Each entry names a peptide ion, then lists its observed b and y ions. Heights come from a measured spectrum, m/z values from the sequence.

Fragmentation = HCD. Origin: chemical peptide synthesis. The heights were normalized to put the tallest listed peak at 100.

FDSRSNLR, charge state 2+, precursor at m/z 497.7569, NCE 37
175.119 21 y1
263.103 4 b2
288.203 2 y2
366.709 100 y6^2
402.246 2 y3
424.223 3 y7^2
489.278 17 y4
707.311 7 b6
820.395 2 b7

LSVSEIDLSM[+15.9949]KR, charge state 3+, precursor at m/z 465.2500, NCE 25
175.119 4 y1
201.123 26 b2
325.686 4 y5^2
383.200 2 y6^2
439.742 10 y7^2
450.249 1 y3
504.263 9 y8^2
516.266 5 b5
537.281 7 y4
547.779 69 y9^2
597.313 84 y10^2
610.316 2 b11^2
640.829 100 y11^2
650.365 4 y5
744.377 2 b7
765.392 9 y6
878.476 4 y7
1094.551 3 y9

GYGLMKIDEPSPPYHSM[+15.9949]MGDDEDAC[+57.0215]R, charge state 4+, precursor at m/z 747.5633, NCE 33
175.119 39 y1
221.092 39 b2
278.114 54 b3
406.187 67 y3
521.214 42 y4
599.561 13 y15^3
650.256 54 y5
720.253 14 y12^2
765.283 29 y6
850.311 34 y14^2
878.444 33 b8
880.310 19 y7
898.837 100 y15^2
937.332 35 y8
942.353 15 y16^2
990.880 16 y17^2
1007.487 56 b9
1068.372 19 y9
1169.495 12 b21^2
1302.439 16 y11

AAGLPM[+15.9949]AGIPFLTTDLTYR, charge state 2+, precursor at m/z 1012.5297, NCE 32
143.081 4 b2
175.119 2 y1
200.103 18 b3
313.187 3 b4
338.182 2 y2
410.240 1 b5
439.230 1 y3
552.314 11 y4
557.275 4 b6
613.824 1 y10^2
628.312 2 b7
667.341 2 y5
685.334 4 b8
768.389 4 y6
798.418 4 b9
856.440 10 y15^2
869.436 7 y7
982.520 5 y8
1129.589 2 y9
1226.642 100 y10
1339.726 4 y11
1396.747 12 y12
1467.784 8 y13
1614.820 1 y14
1711.872 5 y15

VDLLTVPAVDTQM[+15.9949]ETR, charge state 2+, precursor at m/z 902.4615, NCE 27
175.119 1 y1
215.103 1 b2
276.167 1 y2
328.187 10 b3
405.209 1 y3
441.271 3 b4
542.318 6 b5
552.245 1 y4
582.272 8 y10^2
631.806 2 y11^2
641.387 5 b6
738.872 1 y13^2
781.351 3 y6
896.378 4 y7
995.446 2 y8
1066.483 2 y9
1163.536 100 y10
1262.604 7 y11
1363.652 9 y12
1476.736 1 y13

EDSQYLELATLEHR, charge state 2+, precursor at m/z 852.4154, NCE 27
175.119 17 y1
245.077 7 b2
312.178 33 y2
332.109 6 b3
441.220 29 y3
460.167 21 b4
541.304 2 y9^2
554.305 20 y4
622.835 6 y10^2
623.231 35 b5
655.352 57 y5
686.865 7 y11^2
726.389 85 y6
730.381 33 y12^2
736.315 18 b6
787.894 7 y13^2
839.473 77 y7
865.357 15 b7
968.516 100 y8
978.441 9 b8
1049.479 6 b9
1081.600 89 y9
1150.526 3 b10
1244.663 54 y10
1372.722 3 y11

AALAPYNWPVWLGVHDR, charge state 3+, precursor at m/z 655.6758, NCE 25
143.081 6 b2
175.119 3 y1
256.166 52 b3
290.146 1 y2
292.151 1 y5^2
327.203 19 b4
348.693 1 y6^2
424.255 1 b5
427.205 4 y3
441.733 2 y7^2
526.273 1 y4
539.793 4 y9^2
583.295 11 y5
632.833 4 y10^2
689.854 6 y11^2
696.379 5 y6
701.362 1 b7
771.386 4 y12^2
819.912 100 y13^2
855.431 24 y14^2
882.458 6 y7
887.441 1 b8
911.973 5 y15^2
981.526 2 y8
1078.579 22 y9
1083.562 1 b10
1264.659 3 y10
1269.641 1 b11
1378.702 2 y11
1541.765 1 y12

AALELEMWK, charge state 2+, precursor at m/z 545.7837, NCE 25
143.081 43 b2
147.113 11 y1
256.166 27 b3
333.192 16 y2
353.683 1 y5^2
385.208 16 b4
418.205 1 y6^2
464.233 15 y3
474.747 70 y7^2
498.292 4 b5
510.265 6 y8^2
593.275 31 y4
627.335 4 b6
706.359 91 y5
758.375 2 b7
835.402 100 y6
944.455 2 b8
948.486 77 y7
1019.523 11 y8

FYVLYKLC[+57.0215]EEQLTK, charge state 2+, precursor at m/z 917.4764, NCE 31
147.113 11 y1
248.160 22 y2
311.139 100 b2
361.245 11 y3
410.207 76 b3
489.303 8 y4
523.292 17 b4
574.803 9 y9^2
618.346 8 y5
656.334 11 y10^2
673.328 2 b10^2
686.355 5 b5
712.876 14 y11^2
747.388 8 y6
762.411 17 y12^2
814.450 1 b6
843.942 5 y13^2
907.419 33 y7
927.534 11 b7
1020.503 51 y8
1087.564 3 b8
1148.598 40 y9
1216.607 1 b9
1311.661 36 y10
1345.650 4 b10
1424.745 18 y11
1473.708 2 b11
1523.814 6 y12
1586.792 1 b12